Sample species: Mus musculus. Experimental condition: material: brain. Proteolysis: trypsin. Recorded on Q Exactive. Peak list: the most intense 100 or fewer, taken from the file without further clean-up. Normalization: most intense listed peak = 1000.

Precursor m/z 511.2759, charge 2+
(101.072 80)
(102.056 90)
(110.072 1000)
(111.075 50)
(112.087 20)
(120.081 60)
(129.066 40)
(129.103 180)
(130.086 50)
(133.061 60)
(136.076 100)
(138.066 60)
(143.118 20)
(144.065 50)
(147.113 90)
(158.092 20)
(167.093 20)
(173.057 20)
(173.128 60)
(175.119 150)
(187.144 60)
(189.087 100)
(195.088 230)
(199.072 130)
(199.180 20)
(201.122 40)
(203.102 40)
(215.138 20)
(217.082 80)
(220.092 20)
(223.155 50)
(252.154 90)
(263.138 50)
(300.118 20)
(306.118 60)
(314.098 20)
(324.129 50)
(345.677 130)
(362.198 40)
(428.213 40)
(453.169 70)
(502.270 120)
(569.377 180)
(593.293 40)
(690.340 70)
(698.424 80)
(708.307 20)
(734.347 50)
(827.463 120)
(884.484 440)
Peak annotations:
175.119 → y1+
569.377 → y5+
698.424 → y6+
827.463 → y7+
884.484 → y8+
195.088 → b2+
324.129 → b3+
453.169 → b4+
734.347 → b7+
158.092 → y1-NH3+
306.118 → b3-H2O+
167.093 → a2+
502.270 → parent-H2O++
102.056 → imm(E)
110.072 → imm(H)
112.087 → imm(R-NH3)
111.075 → imm(H) isotope
Peptide call: HGEEPLALR
P(correct): 0.99
Modified residues: none
Theoretical neutral mass: 1020.5352 Da
Cleavages seen: 6 of 8
From protein: Spectrin beta chain (Sptb, Q3UGX2)
Location: 2232-2240
Species: Mus musculus